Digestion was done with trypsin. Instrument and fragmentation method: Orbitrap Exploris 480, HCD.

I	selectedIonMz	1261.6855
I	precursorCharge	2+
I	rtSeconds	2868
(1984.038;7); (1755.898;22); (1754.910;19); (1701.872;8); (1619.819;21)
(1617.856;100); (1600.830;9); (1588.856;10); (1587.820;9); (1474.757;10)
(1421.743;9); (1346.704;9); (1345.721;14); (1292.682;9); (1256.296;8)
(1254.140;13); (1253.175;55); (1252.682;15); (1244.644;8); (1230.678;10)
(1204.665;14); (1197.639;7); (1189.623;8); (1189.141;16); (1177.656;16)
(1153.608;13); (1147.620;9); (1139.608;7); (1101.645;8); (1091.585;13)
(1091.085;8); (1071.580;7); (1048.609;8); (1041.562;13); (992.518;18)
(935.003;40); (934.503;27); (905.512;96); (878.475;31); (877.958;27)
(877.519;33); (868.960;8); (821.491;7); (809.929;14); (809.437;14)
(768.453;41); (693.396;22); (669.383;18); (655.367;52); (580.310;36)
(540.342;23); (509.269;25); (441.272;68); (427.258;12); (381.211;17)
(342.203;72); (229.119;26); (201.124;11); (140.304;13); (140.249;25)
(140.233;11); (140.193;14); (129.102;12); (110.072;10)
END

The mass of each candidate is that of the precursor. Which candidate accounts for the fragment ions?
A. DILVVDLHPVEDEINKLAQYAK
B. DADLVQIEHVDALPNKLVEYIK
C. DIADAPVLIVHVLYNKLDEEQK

Candidate A: DILVVDLHPVEDEINKLAQYAK. How many b and y ions does each candidate match? 30 for A, 0 for B and 2 for C.

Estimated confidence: very high, 99%
Fragment assignments:
110.072 imm H
129.102 y1-H2O
201.124 a2
229.119 b2
342.203 b3
381.211 y3
427.258 int(LVVD)
441.272 b4
509.269 y4
540.342 b5
580.310 y5
655.367 b6
693.396 y6
768.453 b7
809.437 y14^2
821.491 y7
868.960 y15-H2O^2
877.519 a8
877.958 y15^2
905.512 b8
934.503 y16^2
935.003 y16^2 iso1
1041.562 y18^2
1048.609 y9
1071.580 b19^2
1091.085 y19^2
1091.585 y19^2 iso1
1101.645 b10
1147.620 y20^2
1177.656 y10
1230.678 b11
1252.682 precursor-H2O^2
1253.175 precursor-NH3^2
1292.682 y11
1421.743 y12
1474.757 b13
1587.820 b14
1600.830 y14-NH3
1617.856 y14
1701.872 b15
1754.910 y15